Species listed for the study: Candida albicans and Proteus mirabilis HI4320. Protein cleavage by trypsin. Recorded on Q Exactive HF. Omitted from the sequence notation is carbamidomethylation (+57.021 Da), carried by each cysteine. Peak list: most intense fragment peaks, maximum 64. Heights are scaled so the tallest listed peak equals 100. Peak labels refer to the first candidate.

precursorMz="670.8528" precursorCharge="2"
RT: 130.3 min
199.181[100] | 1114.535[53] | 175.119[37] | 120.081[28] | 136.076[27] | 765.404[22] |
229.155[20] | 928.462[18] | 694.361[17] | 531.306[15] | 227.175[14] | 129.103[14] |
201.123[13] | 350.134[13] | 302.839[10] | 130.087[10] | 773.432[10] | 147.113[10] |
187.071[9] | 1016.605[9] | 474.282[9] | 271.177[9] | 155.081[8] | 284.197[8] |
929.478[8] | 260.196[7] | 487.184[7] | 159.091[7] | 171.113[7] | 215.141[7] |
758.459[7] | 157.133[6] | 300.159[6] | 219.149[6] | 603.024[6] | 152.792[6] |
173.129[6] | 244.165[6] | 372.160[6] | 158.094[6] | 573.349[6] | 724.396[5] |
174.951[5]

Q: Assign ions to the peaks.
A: 175.119 -> y1; 474.282 -> y3; 531.306 -> y4; 694.361 -> y5; 765.404 -> y6; 928.462 -> y7; 1114.535 -> y9; 227.175 -> b2; 284.197 -> b3; 158.094 -> y1-NH3; 271.177 -> y2-NH3; 199.181 -> a2; 171.113 -> internal IG; 187.071 -> internal GE; 350.134 -> internal GEY; 136.076 -> imm Y; 159.091 -> imm W

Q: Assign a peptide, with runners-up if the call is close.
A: IIGEYAYGWLR (almost certain, 99%)

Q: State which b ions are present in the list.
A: b2 and b3.

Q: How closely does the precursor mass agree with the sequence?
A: The error is -1.1 ppm relative to the theoretical m/z of 670.8535.

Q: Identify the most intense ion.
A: That's a2 at m/z 199.181, in other words the first 2 residues (II), charge 1+, minus CO.

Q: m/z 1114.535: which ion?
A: The ion at m/z 1114.535 is y9, corresponding to the last 9 residues (GEYAYGWLR), charge 1+.